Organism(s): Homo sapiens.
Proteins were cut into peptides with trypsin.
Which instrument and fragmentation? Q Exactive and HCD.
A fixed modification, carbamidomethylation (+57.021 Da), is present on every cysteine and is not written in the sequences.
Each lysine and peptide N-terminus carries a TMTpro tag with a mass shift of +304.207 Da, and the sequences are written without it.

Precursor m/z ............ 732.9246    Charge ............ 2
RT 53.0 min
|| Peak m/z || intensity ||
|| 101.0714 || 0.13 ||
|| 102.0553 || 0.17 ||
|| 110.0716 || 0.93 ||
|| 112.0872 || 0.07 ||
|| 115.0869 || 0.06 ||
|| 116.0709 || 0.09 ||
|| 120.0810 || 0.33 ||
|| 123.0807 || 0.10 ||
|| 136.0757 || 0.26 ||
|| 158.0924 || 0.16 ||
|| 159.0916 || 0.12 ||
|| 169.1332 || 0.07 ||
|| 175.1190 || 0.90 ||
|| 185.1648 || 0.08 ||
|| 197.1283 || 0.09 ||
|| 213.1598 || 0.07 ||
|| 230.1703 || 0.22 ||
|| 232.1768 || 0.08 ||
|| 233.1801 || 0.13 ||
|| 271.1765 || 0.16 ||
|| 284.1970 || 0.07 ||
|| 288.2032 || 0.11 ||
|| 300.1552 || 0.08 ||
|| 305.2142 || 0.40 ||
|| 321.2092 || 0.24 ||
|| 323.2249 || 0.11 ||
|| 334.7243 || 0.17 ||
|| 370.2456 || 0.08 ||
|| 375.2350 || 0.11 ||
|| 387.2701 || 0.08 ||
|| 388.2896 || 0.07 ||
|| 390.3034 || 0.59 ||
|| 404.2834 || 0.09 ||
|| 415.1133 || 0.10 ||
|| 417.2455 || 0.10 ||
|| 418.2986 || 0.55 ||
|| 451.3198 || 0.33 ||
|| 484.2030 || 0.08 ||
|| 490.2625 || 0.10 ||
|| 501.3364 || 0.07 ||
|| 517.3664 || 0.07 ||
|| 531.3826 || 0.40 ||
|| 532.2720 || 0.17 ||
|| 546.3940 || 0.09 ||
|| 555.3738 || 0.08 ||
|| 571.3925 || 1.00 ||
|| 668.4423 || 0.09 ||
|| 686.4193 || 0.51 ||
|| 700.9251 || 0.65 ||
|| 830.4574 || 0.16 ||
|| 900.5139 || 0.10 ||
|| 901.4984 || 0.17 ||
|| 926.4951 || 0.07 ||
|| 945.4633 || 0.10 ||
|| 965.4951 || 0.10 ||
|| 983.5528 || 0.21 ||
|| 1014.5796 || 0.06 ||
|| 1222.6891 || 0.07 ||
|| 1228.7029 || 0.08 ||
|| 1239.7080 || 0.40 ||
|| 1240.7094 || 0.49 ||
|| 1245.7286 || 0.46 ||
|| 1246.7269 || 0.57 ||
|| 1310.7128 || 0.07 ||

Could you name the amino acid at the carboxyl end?
It is arginine (R).

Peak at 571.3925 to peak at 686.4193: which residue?
The observed gap, 115.0268, agrees with the residue mass of aspartate (D), 115.0269.

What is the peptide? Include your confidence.
* IM[Oxidation]VDDAIVIR (99%)

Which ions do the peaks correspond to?
571.3925,y_5
175.1190,y_1
700.9251,parent-CH4SO^2+
390.3034,a_1
418.2986,b_1
686.4193,y_6
305.2142,intact tag
983.5528,y_9-CH4SO
901.4984,b_6-CH4SO
158.0924,y_1-NH3
830.4574,b_5-CH4SO
271.1765,y_2-NH3
288.2032,y_2
965.4951,b_6
900.5139,y_8
300.1552,internal-DAI
387.2701,y_3
370.2456,y_3-NH3
112.0872,imm R-NH3
284.1970,internal-AIV
501.3364,b_2-CH4SO
1014.5796,b_7-CH4SO

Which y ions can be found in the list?
y1, y2, y3, y5, y6 and y8.